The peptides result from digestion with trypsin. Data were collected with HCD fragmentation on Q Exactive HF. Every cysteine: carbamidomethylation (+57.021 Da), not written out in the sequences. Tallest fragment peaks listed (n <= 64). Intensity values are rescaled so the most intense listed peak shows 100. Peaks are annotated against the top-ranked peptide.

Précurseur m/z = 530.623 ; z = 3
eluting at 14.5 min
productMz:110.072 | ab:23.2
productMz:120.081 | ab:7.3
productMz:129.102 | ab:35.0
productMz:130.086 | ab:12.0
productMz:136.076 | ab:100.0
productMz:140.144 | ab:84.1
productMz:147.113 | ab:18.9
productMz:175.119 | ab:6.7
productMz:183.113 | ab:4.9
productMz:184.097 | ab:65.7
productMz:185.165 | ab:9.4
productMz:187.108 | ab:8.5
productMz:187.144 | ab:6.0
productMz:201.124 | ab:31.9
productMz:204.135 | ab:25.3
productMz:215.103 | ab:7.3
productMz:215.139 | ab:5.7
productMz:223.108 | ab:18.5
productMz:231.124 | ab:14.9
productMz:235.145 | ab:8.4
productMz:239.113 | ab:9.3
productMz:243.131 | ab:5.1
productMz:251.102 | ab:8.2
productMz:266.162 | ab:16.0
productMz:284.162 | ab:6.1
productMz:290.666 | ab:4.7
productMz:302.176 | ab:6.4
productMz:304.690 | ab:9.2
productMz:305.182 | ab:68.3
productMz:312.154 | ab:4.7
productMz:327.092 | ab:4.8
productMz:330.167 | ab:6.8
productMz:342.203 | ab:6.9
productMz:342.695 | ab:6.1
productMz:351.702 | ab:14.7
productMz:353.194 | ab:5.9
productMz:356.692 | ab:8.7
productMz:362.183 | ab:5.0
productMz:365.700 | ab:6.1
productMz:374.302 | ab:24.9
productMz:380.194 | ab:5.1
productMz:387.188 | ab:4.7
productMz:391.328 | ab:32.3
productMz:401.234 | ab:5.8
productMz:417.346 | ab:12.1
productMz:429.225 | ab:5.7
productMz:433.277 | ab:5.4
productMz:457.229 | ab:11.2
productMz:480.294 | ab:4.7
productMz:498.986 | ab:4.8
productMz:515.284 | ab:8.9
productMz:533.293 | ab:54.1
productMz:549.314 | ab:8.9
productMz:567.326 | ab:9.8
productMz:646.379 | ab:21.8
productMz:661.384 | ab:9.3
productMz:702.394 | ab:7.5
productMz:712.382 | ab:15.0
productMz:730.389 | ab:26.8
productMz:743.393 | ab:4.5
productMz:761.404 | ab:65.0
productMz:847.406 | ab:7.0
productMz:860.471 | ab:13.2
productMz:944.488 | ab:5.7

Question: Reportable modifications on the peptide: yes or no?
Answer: Yep: succinylation on K10.

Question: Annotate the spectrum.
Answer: 147.11 [y1 +K] | 204.14 [y2 +G] | 305.18 [y3 +T] | 533.29 [y4 +K[Succinyl]] | 646.38 [y5 +I] | 761.40 [y6 +D] | 860.47 [y7 +V] | 266.16 [b2 +KH] | 480.29 [b4 +TL] | 567.33 [b5 +S] | 730.39 [b6 +Y] | 365.70 [b6(2+)] | 944.49 [b8 +VD] | 129.10 [y1-H2O] | 130.09 [y1-NH3] | 187.11 [y2-NH3] | 515.28 [y4-H2O] | 743.39 [y6-H2O] | 549.31 [b5-H2O] | 712.38 [b6-H2O] | 356.69 [b6-H2O(2+)] | 702.39 [a6] | 183.11 [internal-LS-H2O] | 187.14 [internal-TL-CO] | 201.12 [internal-LS] | 215.10 [internal-VD] | 215.14 [internal-TL] | 223.11 [internal-SY-CO] | 239.11 [internal-HT] | 251.10 [internal-SY] | 312.15 [internal-K[Succinyl]T-H2O] | 330.17 [internal-K[Succinyl]T] | 342.20 [internal-IK[Succinyl]] | 387.19 [internal-K[Succinyl]TG] | 457.23 [internal-DIK[Succinyl]] | 110.07 [H immonium] | 136.08 [Y immonium]

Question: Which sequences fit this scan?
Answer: KHTLSYVDIK[Succinyl]TGK
Conf.: 99%
Other candidates: none close